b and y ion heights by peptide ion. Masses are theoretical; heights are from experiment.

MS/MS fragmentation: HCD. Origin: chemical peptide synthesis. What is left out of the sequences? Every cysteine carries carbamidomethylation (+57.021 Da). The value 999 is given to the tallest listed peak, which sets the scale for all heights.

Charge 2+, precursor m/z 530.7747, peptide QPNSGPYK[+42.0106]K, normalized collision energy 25
147.113   609 y1
226.119   20 b2
289.171   20 y4^2
317.218   340 y2
418.219   290 y7^2
457.722   20 b8^2
466.745   200 y8^2
480.282   60 y3
577.334   709 y4
634.356   999 y5
721.388   390 y6
744.331   80 b7
835.431   280 y7
914.437   20 b8

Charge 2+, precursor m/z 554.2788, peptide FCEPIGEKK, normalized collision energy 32
147.113   100 y1
275.208   160 y2
308.106   440 b2
336.208   30 y6^2
404.250   20 y3
437.149   140 b3
461.272   190 y4
480.745   190 y8^2
534.202   20 b4
574.356   60 y5
671.409   999 y6
800.451   460 y7
960.482   210 y8

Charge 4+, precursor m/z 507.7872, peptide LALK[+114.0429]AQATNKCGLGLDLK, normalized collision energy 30
147.113   310 y1
185.128   669 b2
260.197   999 y2
270.679   50 b4^2
298.213   60 b3
306.197   40 b5^2
375.224   190 y3
438.236   70 y8^2
488.308   60 y4
502.284   140 y9^2
540.350   100 b4
545.329   529 y5
559.305   290 y10^2
577.645   240 y15^3
590.317   30 b16^3
609.829   470 y11^2
611.388   90 b5
615.340   579 y16^3
639.019   250 y17^3
645.348   889 y12^2
657.353   30 b11^2
658.413   80 y6
685.864   70 b12^2
709.377   190 y13^2
715.435   290 y7
739.446   50 b6
742.406   30 b13^2
744.896   689 y14^2
810.483   30 b7
865.965   260 y15^2
875.466   390 y8
1003.560   70 y9
1117.603   40 y10
1218.651   20 y11

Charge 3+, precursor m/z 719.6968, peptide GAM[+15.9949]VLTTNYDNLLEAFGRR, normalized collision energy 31
129.066   20 b2
175.119   50 y1
276.101   440 b3
375.170   140 b4
488.254   60 b5
538.304   220 y9^2
589.301   30 b6
595.817   20 y10^2
606.347   40 y5
677.349   50 y11^2
734.371   130 y12^2
735.390   50 y6
784.894   310 y13^2
804.392   10 b8
835.418   999 y14^2
891.960   819 y15^2
941.495   450 y16^2
1015.012   20 y17^2
1075.601   20 y9

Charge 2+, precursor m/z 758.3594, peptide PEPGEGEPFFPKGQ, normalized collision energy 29
147.076   30 y1
204.098   40 y2
227.103   410 b2
332.193   80 y3
381.177   30 b4
410.721   20 y7^2
429.246   709 y4
510.219   40 b5
567.241   30 b6
576.314   160 y5
645.312   999 y12^2
696.284   140 b7
709.833   10 y13^2
723.382   20 y6
820.435   589 y7
940.405   40 b9
949.478   30 y8
1006.499   120 y9
1087.473   120 b10
1135.542   40 y10
1192.563   60 y11
1289.616   360 y12

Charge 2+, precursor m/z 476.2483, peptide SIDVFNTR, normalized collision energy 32
175.119   40 y1
201.123   170 b2
276.167   20 y2
316.150   160 b3
390.210   50 y3
537.278   280 y4
636.346   250 y5
751.373   999 y6

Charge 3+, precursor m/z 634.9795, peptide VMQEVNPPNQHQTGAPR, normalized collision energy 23
231.116   100 b2
359.175   83 b3
488.217   133 b4
553.279   100 y10^2
587.286   133 b5
601.805   999 y11^2
658.826   633 y12^2
701.329   100 b6
708.361   233 y13^2
772.882   300 y14^2
836.911   433 y15^2
902.431   33 y16^2

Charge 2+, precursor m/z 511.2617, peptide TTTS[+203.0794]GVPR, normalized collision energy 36
175.119   170 y1
203.103   30 b2
272.172   180 y2
428.262   110 y4
718.373   20 y5
819.421   999 y6

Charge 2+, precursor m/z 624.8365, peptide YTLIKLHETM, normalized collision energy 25
150.058   357 y1
251.106   553 y2
265.118   820 b2
378.202   143 b3
435.266   89 b7^2
491.286   178 b4
492.781   749 y8^2
499.787   446 b8^2
517.208   232 y4
543.305   464 y9^2
550.311   999 b9^2
630.292   250 y5
732.465   107 b6
758.387   606 y6
869.524   268 b7
871.471   624 y7
984.555   749 y8
998.567   464 b8
1085.602   107 y9

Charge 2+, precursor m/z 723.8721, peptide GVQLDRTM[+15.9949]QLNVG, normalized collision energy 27
157.097   170 b2
175.108   150 y2
285.156   410 b3
289.151   130 y3
398.240   70 b4
402.235   40 y4
459.229   50 b8^2
467.742   80 y8^2
513.267   50 b5
523.258   390 b9^2
579.800   280 b10^2
636.822   549 b11^2
645.827   40 y11^2
669.368   110 b6
686.356   999 b12^2
770.416   80 b7
778.376   10 y7
917.451   220 b8
934.477   30 y8
1045.510   310 b9
1049.504   90 y9
1158.594   420 b10
1162.589   80 y10
1272.636   220 b11
1290.647   30 y11

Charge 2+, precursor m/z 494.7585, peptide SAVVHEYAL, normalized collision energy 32
132.102   999 y1
159.076   519 b2
203.139   270 y2
258.145   230 b3
429.211   40 b8^2
494.272   529 b5
623.315   749 b6
632.304   120 y5
731.372   90 y6
786.378   609 b7
830.441   200 y7
857.415   400 b8

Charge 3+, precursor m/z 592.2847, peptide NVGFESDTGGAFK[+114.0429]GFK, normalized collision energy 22
147.113   10 y1
214.119   180 b2
271.140   20 b3
351.203   30 y3
463.248   10 y8^2
513.772   20 y9^2
593.341   20 y4
614.801   60 y11^2
679.323   90 y12^2
740.409   30 y5
752.857   70 y13^2
781.368   999 y14^2
811.446   10 y6
830.902   30 y15^2
868.468   20 y7
925.489   50 y8
1026.537   30 y9
1141.564   10 y10
1228.596   20 y11

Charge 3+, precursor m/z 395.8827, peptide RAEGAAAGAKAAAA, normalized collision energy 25
161.092   100 y2
243.127   20 b5^2
278.646   40 b6^2
314.164   30 b7^2
315.682   50 y8^2
357.188   30 b3
414.210   180 b4
431.261   80 y5
477.759   140 b11^2
485.247   659 b5
502.298   80 y6
513.278   240 b12^2
548.797   70 b13^2
556.284   999 b6
559.320   549 y7
627.321   120 b7
630.357   170 y8
684.342   50 b8
701.394   30 y9
755.379   110 b9